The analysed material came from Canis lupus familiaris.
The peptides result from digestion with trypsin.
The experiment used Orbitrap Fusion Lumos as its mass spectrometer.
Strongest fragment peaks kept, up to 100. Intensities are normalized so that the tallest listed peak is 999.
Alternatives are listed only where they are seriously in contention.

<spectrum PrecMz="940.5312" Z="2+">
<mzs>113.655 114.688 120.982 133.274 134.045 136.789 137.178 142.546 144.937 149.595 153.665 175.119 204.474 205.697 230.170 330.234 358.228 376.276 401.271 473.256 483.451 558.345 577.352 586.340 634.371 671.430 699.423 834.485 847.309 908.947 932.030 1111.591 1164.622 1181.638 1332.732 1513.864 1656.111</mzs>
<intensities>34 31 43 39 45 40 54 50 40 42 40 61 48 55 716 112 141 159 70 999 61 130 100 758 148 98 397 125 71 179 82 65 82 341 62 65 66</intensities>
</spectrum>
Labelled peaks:
- y1 +K(+229.16), 376.276
- y3 +SN, 577.352
- y4 +G, 634.371
- y6 +SL, 834.485
- y9 +PSY, 1181.638
- b1 +(+229.16)-Q, 358.228
- b2 +D, 473.256
- b3 +L, 586.340
- b4 +I, 699.423
- y9-NH3, 1164.622
- a1, 330.234
- a3, 558.345
- a4, 671.430
- intact tag, 230.170
Top candidate: (+229.16)-QDLIPSYSLGSNK(+229.16) - almost certain
PTMs: a TMT 6/10/11-plex tag on the N-terminus and a TMT 6/10/11-plex tag on K13
Calculated monoisotopic mass: 1879.0457 Da
Mass error: +1.2 ppm
Explained intensity: 76%
Cleavages seen: 8 of 12
Residues the ladder does not order: P5-Y7, S8-L9, S11-N12